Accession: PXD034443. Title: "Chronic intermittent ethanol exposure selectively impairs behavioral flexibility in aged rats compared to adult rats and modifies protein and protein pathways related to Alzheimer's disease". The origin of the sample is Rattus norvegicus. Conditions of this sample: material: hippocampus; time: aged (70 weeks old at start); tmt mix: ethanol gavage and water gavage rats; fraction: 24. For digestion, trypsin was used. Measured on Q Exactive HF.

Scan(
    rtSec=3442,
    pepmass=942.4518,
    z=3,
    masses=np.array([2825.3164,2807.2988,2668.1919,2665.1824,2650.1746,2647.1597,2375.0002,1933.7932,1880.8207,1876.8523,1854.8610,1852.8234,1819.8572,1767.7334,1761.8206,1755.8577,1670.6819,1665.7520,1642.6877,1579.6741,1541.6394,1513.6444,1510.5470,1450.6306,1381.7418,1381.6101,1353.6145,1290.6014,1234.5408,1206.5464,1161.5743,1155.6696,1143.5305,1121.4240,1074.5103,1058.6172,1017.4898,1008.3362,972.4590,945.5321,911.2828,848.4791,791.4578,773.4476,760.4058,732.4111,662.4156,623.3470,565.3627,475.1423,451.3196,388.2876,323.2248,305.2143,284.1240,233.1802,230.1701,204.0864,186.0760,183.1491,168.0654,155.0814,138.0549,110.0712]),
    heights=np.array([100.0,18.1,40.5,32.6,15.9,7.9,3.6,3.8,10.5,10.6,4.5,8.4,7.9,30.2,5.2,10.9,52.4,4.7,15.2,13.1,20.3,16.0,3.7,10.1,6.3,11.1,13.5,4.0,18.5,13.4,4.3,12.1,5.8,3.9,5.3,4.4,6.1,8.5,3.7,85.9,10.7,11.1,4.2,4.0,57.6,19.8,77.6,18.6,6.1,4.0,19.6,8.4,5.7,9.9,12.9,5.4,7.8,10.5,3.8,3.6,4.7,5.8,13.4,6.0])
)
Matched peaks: 451.3196 (y1) | 565.3627 (y2) | 662.4156 (y3) | 791.4578 (y4) | 848.4791 (y5) | 945.5321 (y6) | 1058.6172 (y7) | 1155.6696 (y8) | 623.3470 (b3) | 760.4058 (b4) | 1017.4898 (b6) | 1074.5103 (b7) | 1234.5408 (b8) | 1381.6101 (b9) | 1541.6394 (b10) | 1670.6819 (b11) | 1767.7334 (b12) | 1880.8207 (b13) | 773.4476 (y4-H2O) | 732.4111 (a4) | 1206.5464 (a8) | 1353.6145 (a9) | 1513.6444 (a10) | 1642.6877 (a11) | 1852.8234 (a13) | 155.0814 (internal PG) | 284.1240 (internal PGE) | 475.1423 (internal PC[Carbamidomethyl]GC[Carbamidomethyl]) | 110.0712 (immonium H) | 305.2143 (tag ion)
Peptide matches:
1) [TMTpro]-GFNHPC[Carbamidomethyl]GC[Carbamidomethyl]FC[Carbamidomethyl]EPLPGEPNK[TMTpro] (confidence 0.99)
Mods: a TMTpro tag on the N-terminus, carbamidomethylation on C6, carbamidomethylation on C8, carbamidomethylation on C10 and a TMTpro tag on K19 | Elemental formula: C111[13C]14H187N29[15N]4O35S3 | Mass error: -1.6 ppm | Intensity explained: 59% | Bonds covered: 15 of 18 | Protein's organism: Rattus norvegicus | Neutral mass: 2824.334 Da | Order not shown by the fragments: G1-N3, P5-C6